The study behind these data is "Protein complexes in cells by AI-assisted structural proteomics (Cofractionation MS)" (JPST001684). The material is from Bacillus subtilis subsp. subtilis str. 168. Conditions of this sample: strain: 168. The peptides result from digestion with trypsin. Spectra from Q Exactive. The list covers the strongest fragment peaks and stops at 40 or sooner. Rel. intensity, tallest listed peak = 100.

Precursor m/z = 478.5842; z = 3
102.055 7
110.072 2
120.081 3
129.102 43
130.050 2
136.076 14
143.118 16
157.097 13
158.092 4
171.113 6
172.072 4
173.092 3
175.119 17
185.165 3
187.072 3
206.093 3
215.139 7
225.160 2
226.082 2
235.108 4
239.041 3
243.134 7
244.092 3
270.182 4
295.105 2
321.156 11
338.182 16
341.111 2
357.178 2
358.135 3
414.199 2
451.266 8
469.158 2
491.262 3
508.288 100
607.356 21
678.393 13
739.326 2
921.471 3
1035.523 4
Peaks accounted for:
ion	m/z
immonium E	102.055
a2	129.102
immonium Y	136.076
int(AV-CO)	143.118
b2	157.097
y1-NH3	158.092
int(AV)	171.113
int(NG)	172.072
y1	175.119
int(GE)	187.072
int(LE-CO)	215.139
int(EN-H2O)	226.082
int(LE)	243.134
int(EN)	244.092
b3	270.182
y2-NH3	321.156
y2	338.182
int(LEN)	357.178
int(ENGG)	358.135
int(LENG)	414.199
y3	451.266
y4-NH3	491.262
y4	508.288
y5	607.356
y6	678.393
b8-NH3	739.326
y9	921.471
y10	1035.523
Leading candidate: GVLENGGEAVGLYR (99%)
Modified residues: none; Monoisotopic mass: 1432.7310 Da; Share of listed intensity explained: 92%; Bonds covered: 10 of 13; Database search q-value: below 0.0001; From protein: Phosphoenolpyruvate-protein phosphotransferase (ptsI, P08838); Neutral mass: 1432.731 Da